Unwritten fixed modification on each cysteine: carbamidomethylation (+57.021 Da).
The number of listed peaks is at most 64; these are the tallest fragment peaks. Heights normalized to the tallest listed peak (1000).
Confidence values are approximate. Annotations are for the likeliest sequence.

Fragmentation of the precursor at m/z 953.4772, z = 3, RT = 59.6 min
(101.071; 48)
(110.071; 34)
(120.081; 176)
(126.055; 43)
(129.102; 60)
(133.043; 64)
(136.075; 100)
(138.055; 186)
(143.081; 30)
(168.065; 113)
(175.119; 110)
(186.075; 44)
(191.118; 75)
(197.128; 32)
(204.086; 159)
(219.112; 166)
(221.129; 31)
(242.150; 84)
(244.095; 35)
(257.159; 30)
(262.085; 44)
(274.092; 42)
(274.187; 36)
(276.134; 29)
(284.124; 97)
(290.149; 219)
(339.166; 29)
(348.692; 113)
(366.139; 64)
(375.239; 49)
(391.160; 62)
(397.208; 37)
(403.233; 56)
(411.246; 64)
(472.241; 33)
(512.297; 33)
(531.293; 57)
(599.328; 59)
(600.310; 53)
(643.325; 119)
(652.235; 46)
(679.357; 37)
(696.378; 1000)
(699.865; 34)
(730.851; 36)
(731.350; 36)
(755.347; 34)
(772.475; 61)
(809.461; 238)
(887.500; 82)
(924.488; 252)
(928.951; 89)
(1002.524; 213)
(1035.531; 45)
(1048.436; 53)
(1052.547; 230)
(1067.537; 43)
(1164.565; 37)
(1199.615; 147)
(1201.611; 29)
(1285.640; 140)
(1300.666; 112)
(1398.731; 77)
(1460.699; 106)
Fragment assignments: y1 +R (175.12) | y2 +V (274.19) | y3 +H (411.25) | y4 +T (512.30) | y5 +S (599.33) | y6 +P (696.38) | y6^2 (348.69) | y7 +I (809.46) | y8 +D (924.49) | y9 +Q (1052.55) | y10 +F (1199.62) | y10^2 (600.31) | y11 +T (1300.67) | y12 +C (1460.70) | y12^2 (730.85) | y16^2 (928.95) | y20^2 (1164.57) | b2 +FA (219.11) | b3 +A (290.15) | b4 +L (403.23) | b5 +Q (531.29) | b7 +KL (772.48) | b8 +D (887.50) | b9 +D (1002.52) | b12 +PGE (1285.64) | b12^2 (643.33) | b13 +I (1398.73) | b13^2 (699.87) | y2-17 (257.16) | y6-17 (679.36) | a2 (191.12) | a4 (375.24) | int(AA) (143.08) | int(LQ) (242.15) | int(QD) (244.10) | int(CT) (262.09) | int(FQ) (276.13) | int(PGE) (284.12) | int(FQD) (391.16) | int(PGEI) (397.21) | int(KLDD) (472.24) | Q immonium (101.07) | H immonium (110.07) | F immonium (120.08) | C(cam) immonium (133.04) | y12^2+i (731.35)
Interpretation: FAALQKLDDPGEICTFQDIPSTHVR (almost certain)
Modified residues: only the fixed ones
Monoisotopic mass: 2857.4069 Da
Precursor error: +1.0 ppm
Bonds covered: 20 of 24
Taxon: Homo sapiens
Measured neutral mass: 2857.410 Da

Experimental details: Organism(s): Homo sapiens. Experimental condition: material: ejaculated spermatozoa. Enzyme: trypsin. Fragmentation used: HCD.